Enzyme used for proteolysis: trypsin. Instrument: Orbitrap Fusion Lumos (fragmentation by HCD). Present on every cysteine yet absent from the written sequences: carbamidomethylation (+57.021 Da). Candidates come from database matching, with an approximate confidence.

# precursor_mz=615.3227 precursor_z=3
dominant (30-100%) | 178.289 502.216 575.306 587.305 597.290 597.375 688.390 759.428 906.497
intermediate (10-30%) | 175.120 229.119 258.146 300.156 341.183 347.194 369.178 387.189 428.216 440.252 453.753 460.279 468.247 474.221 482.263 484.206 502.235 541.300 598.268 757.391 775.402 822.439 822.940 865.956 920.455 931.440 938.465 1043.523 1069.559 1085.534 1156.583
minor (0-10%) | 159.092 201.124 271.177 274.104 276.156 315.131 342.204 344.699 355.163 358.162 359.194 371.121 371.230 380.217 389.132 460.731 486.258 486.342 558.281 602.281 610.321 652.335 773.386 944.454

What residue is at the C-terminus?
It is lysine (K).

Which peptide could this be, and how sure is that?
AGADLIFSYFALDLAEK [99%]

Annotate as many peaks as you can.
DL-CO internal (201.124), DL internal (229.119), y2-H2O (258.146), y2 (276.156), ADL internal (300.156), b4 (315.131), DLI internal (342.204), y6(2+) (344.699), y3 (347.194), y7(2+) (380.217), b5 (428.216), y8(2+) (453.753), y4 (460.279), b6 (541.300), y5-NH3 (558.281), y5 (575.306), y11(2+) (652.335), y6 (688.390), b8-H2O (757.391), y7 (759.428), b8 (775.402), y14(2+) (822.940), y8 (906.497), b9-H2O (920.455), b9 (938.465), y9 (1069.559), b10 (1085.534), b11 (1156.583)

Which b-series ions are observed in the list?
b4, b5, b6, b8, b9, b10 and b11.

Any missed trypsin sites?
Zero.